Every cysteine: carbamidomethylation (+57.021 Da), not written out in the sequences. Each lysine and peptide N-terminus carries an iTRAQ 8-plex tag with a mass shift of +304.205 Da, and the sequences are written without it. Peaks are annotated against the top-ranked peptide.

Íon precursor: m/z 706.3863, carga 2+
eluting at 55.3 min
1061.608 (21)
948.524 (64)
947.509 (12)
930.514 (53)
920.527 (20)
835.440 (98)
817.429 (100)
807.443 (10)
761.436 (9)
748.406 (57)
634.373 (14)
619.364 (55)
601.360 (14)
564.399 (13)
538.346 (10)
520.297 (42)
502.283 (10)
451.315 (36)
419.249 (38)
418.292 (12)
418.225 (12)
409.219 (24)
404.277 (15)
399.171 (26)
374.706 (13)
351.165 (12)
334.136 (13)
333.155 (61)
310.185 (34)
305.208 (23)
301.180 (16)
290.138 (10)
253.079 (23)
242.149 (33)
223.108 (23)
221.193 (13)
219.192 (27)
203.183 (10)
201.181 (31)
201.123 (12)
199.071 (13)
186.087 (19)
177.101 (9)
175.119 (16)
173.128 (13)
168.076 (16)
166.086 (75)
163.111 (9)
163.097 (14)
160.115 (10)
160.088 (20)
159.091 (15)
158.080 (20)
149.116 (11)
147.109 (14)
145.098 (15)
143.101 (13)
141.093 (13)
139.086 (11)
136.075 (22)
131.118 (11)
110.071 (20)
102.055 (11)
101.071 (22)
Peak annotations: 101.071 imm(Q) | 102.055 imm(E) | 166.086 y1 | 173.128 internal TV-CO | 186.087 internal QG | 201.123 internal TV | 223.108 y2 | 242.149 internal IQ | 305.208 tag ion | 333.155 y3-H2O | 334.136 y3-NH3 | 351.165 y3 | 419.249 b1 | 502.283 b2-H2O | 520.297 b2 | 601.360 b3-H2O | 619.364 b3 | 748.406 b4 | 807.443 a5 | 817.429 b5-H2O | 835.440 b5 | 920.527 a6 | 930.514 b6-H2O | 948.524 b6 | 1061.608 b7
Candidates, best first:
- NTVESIIQGF (secure)
PTMs: only the fixed ones; Formula: C56[13C]7H102N15[15N]O20; Monoisotopic mass: 1410.7661 Da; Share of listed intensity explained: 59%; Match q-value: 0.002; Protein match: Uncharacterized protein (C7M84_001968, A0A423TS89); Position in protein: 248-257; Protein's organism: Penaeus vannamei; Observed mass: 1410.758 Da; Stretches of unproven order: none

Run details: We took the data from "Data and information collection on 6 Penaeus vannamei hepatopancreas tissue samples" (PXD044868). Derived from Penaeus vannamei. Conditions of this sample: material: hepatopancreas; treatment: white spot syndrome virus infection; time: 12 h post infection. Digestion of the proteins employed trypsin. Run on Q Exactive HF.